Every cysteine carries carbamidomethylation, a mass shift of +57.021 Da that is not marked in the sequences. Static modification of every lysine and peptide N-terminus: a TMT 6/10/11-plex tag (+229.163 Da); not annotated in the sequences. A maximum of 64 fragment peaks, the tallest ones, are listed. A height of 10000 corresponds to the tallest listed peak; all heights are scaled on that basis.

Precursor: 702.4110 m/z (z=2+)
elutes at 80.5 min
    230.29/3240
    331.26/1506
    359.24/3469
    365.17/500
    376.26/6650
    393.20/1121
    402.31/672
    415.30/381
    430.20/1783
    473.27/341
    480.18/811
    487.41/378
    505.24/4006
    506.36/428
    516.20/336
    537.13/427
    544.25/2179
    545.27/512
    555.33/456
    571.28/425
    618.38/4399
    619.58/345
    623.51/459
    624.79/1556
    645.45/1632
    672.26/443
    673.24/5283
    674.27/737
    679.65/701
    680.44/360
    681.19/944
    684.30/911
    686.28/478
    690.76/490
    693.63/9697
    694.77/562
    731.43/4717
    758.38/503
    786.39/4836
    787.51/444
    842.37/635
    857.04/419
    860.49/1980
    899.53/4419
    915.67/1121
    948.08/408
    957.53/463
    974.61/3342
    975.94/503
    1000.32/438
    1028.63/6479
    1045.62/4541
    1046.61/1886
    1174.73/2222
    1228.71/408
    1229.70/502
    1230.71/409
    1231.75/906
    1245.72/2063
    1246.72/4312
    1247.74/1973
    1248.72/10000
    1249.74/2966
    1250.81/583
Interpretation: EANELLEK
Match probability: 0.99
Elemental formula: C56[13C]8H108N12[15N]2O20 | Calculated mass: 1402.8073 Da | Explained intensity: 62% | From protein: Dynein heavy chain 17 (PAPYR_7802, A0ABQ8UEL3) | Stretches of unproven order: none
Peak labels:
376.26: y1
505.24: y2
618.38: y3
731.43: y4
860.49: y5
974.61: y6
1045.62: y7
359.24: b1
430.20: b2
544.25: b3
673.24: b4
786.39: b5
899.53: b6
1028.63: b7
957.53: y6-17
331.26: a1
402.31: a2
516.20: a3
758.38: a5
693.63: prec-18(2+)
506.36: y2 isotope
545.27: b3 isotope
619.58: y3 isotope
674.27: b4 isotope
787.51: b5 isotope
1046.61: y7 isotope

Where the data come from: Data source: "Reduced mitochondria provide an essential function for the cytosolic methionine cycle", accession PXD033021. Species of origin: Paratrimastix pyriformis. The sample: material: cells; tmt channels: differential centrifugation subcellular fractions (LOPIT). Digestion of the proteins employed trypsin. MS2 spectra: CID, acquired on Orbitrap Fusion. Fragment m/z values are accurate only to about 0.5.